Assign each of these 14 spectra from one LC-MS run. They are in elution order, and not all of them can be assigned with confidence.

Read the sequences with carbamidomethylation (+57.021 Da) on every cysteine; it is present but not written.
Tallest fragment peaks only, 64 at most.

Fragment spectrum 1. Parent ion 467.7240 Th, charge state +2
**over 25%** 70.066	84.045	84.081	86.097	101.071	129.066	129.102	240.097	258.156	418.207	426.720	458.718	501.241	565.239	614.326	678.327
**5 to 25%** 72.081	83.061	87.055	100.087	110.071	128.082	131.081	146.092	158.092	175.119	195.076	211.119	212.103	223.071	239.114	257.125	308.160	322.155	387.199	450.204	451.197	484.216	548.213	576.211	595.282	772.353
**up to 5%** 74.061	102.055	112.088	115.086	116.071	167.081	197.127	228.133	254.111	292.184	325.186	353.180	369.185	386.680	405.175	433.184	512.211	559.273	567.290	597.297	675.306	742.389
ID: QQLNEM[Oxidation]R (confidence 0.90)
Error: -0.4 ppm
Intensity explained: 53%
Peak identities: 175.12 (y_1 +R), 322.16 (y_2 +M[Oxidation]), 451.20 (y_3 +E), 565.24 (y_4 +N), 678.33 (y_5 +L), 257.13 (b_2 +QQ), 158.09 (y_1-17), 258.16 (y_2-64), 387.20 (y_3-64), 433.18 (y_3-18), 501.24 (y_4-64), 548.21 (y_4-17), 614.33 (y_5-64), 742.39 (y_6-64), 239.11 (b_2-18), 240.10 (b_2-17), 353.18 (b_3-17), 595.28 (b_5-18), 101.07 (a_1), 458.72 (p-18^2), 84.05 (imm E-18), 86.10 (imm L/I), 87.06 (imm N), 102.06 (imm E), 112.09 (imm R-17)

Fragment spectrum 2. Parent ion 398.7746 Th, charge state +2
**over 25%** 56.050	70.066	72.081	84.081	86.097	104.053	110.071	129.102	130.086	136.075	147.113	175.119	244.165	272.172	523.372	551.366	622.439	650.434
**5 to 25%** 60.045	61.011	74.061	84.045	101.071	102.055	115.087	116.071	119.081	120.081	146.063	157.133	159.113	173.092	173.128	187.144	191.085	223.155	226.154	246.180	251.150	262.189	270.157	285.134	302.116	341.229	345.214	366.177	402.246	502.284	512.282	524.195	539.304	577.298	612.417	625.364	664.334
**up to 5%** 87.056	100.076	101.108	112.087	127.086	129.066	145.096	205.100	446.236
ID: not identified

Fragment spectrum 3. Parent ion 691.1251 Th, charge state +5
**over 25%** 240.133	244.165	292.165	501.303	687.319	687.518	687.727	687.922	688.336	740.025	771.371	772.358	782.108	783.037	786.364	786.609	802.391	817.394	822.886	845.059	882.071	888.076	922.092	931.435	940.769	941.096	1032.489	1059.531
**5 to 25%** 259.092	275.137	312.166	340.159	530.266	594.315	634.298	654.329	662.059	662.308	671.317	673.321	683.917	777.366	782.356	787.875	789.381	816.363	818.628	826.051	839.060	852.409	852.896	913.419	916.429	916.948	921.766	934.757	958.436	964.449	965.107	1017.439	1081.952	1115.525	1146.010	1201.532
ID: no peptide assigned

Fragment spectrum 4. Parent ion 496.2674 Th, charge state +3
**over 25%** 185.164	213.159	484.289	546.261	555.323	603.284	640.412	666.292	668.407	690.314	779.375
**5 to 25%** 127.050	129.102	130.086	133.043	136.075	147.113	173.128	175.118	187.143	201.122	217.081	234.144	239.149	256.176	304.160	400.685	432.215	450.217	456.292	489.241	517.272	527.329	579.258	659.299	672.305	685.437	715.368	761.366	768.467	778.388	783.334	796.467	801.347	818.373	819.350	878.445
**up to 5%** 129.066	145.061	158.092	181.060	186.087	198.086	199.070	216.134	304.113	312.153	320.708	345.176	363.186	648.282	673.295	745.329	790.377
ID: none found

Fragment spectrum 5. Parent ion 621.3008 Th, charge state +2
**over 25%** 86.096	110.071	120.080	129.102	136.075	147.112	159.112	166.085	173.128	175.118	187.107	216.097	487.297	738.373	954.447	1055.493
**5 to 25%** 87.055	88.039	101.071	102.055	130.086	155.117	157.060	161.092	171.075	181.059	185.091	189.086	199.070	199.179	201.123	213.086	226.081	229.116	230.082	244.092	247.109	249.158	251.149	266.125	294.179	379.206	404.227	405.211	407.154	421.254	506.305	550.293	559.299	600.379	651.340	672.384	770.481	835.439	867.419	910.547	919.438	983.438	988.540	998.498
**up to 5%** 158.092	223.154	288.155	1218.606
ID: SVTSESTEFVR (confidence 0.99)
Error: -5.2 ppm
Intensity explained: 30%
Source protein: CPT1A (MEDL_58714, A0A8S3UM69)
Peak identities: 175.12 (y_1 +R), 421.25 (y_3 +FV), 550.29 (y_4 +E), 651.34 (y_5 +T), 738.37 (y_6 +S), 867.42 (y_7 +E), 954.45 (y_8 +S), 1055.49 (y_9 +T), 187.11 (b_2 +SV), 288.16 (b_3 +T), 158.09 (y_1-17), 404.23 (y_3-17), 159.11 (a_2), 102.06 (imm E), 120.08 (imm F)
Another precursor seems to contribute: NEYYLHQFK, charge 2, m/z 621.30; its peaks: 147.11 (y_1), 244.09 (b_2), 294.18 (y_2), 407.15 (b_3), 559.30 (y_4), 672.38 (y_5), 835.44 (y_6), 998.50 (y_7)

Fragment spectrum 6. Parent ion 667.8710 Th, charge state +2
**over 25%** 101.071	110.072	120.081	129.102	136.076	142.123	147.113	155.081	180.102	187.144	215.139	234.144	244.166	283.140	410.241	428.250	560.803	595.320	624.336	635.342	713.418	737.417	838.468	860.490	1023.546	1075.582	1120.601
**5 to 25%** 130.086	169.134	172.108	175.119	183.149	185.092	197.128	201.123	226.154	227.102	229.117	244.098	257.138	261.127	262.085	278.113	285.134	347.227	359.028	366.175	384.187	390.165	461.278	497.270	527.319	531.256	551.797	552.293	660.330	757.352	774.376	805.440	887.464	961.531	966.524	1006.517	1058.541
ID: LTPGQTLYNISK (confidence 0.99)
Error: +2.5 ppm
Intensity explained: 45%
Source protein: Udp (MEDL_37939, A0A8S3SUU6)
Peak identities: 147.11 (y_1 +K), 234.14 (y_2 +S), 347.23 (y_3 +I), 624.34 (y_5 +YN), 737.42 (y_6 +L), 838.47 (y_7 +T), 966.52 (y_8 +Q), 1023.55 (y_9 +G), 1120.60 (y_10 +P), 560.80 (y_10^2), 215.14 (b_2 +LT), 497.27 (b_5 +PGQ), 129.10 (y_1-18), 130.09 (y_1-17), 1006.52 (y_9-17), 551.80 (y_10-18^2), 552.29 (y_10-17^2), 197.13 (b_2-18), 187.14 (a_2), 283.14 (internal PGQ), 384.19 (internal TPGQ), 660.33 (internal PGQTLY), 101.07 (imm Q), 136.08 (imm Y)
Another precursor seems to contribute: IM[Oxidation]NTFSVVPSPK, charge 2, m/z 668.35; its peaks: 244.17 (y_2), 261.13 (b_2), 428.25 (y_4), 527.32 (y_5), 713.42 (y_7), 860.49 (y_8), 961.53 (y_9), 1075.58 (y_10)

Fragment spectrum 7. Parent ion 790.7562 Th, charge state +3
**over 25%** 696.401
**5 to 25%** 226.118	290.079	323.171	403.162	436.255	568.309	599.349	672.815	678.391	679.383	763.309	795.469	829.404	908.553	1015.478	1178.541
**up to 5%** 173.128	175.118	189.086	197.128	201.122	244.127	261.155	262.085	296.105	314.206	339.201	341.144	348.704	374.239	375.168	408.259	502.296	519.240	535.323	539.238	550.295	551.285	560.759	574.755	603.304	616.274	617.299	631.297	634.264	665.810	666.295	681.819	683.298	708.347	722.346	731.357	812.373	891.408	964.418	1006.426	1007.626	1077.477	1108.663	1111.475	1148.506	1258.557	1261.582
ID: unassigned

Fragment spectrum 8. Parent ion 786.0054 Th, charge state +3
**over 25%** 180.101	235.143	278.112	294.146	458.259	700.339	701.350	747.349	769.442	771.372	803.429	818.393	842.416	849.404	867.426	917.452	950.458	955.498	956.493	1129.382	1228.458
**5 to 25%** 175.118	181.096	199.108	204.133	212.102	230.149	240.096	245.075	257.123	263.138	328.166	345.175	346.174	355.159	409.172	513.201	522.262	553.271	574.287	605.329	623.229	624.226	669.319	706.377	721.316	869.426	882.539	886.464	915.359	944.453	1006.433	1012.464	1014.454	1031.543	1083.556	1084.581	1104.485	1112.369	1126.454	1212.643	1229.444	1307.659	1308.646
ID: none found

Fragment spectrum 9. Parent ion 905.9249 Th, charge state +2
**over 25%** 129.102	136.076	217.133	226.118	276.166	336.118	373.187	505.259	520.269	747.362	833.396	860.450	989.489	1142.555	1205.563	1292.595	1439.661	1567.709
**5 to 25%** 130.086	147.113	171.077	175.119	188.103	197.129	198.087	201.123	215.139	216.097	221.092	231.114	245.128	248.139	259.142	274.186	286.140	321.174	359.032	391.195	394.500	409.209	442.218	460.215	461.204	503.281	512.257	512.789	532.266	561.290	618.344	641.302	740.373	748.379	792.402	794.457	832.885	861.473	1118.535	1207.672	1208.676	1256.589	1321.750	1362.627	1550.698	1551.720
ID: YGDLGYNSTVVEAYMK via the M+1 peak (confidence 0.80)
Peak identities: 147.11 (y_1 +K), 512.26 (y_4 +AYM), 641.30 (y_5 +E), 740.37 (y_6 +V), 221.09 (b_2 +YG), 336.12 (b_3 +D), 129.10 (y_1-18), 130.09 (y_1-17), 505.26 (y_9-18^2), 136.08 (imm Y)

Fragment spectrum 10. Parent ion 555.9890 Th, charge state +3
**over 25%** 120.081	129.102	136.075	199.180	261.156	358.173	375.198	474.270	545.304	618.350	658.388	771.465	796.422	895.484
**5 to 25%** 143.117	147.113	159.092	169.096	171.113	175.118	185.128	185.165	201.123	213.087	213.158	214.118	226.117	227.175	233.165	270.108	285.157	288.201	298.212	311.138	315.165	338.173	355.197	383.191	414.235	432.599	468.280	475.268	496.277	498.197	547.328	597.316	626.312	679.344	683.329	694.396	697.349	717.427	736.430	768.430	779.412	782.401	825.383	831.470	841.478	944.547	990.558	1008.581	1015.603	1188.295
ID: not identified

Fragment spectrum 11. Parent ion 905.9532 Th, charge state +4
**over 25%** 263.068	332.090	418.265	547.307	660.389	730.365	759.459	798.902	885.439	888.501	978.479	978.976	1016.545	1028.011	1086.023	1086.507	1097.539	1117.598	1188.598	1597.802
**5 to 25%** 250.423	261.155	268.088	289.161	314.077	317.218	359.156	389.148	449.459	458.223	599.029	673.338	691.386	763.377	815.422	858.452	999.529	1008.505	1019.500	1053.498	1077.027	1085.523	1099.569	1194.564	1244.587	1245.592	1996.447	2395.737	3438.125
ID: no reliable match

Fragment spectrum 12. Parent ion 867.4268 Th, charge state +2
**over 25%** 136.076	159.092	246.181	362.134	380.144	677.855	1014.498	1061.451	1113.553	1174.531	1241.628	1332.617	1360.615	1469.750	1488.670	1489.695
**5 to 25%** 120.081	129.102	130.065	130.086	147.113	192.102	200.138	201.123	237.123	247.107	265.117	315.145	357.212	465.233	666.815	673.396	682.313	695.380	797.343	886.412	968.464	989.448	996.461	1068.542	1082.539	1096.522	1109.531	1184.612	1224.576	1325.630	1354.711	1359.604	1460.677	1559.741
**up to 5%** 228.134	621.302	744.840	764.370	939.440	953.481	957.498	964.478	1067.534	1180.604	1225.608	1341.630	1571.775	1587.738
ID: not identified

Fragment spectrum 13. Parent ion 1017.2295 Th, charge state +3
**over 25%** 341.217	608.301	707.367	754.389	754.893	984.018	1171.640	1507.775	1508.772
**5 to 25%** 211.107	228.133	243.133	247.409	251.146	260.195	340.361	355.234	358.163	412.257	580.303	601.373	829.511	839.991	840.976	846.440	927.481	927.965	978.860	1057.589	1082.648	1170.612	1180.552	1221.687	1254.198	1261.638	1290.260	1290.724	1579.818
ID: unknown

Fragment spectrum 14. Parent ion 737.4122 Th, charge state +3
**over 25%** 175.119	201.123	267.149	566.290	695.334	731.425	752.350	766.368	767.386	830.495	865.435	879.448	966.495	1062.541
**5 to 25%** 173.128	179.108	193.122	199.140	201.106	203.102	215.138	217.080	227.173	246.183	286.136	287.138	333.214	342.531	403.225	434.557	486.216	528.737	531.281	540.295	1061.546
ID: not identified

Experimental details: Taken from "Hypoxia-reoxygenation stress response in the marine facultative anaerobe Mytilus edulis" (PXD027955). Sample species: Mytilus edulis. The study tests how isolated mitochondria of the blue mussel respond to acute hypoxia-reoxygenation stress (10 min anoxia then 15 min reoxygenation) compared with normoxic controls. Enriched mitochondrial phosphoproteins were analysed by label-free LC-MS/MS in five biological replicates per condition. The sample: material: digestive gland mitochondria; extract: phosphoprotein enrichment; treatment: normoxic control. The digestion used trypsin. Instrument used: Q Exactive.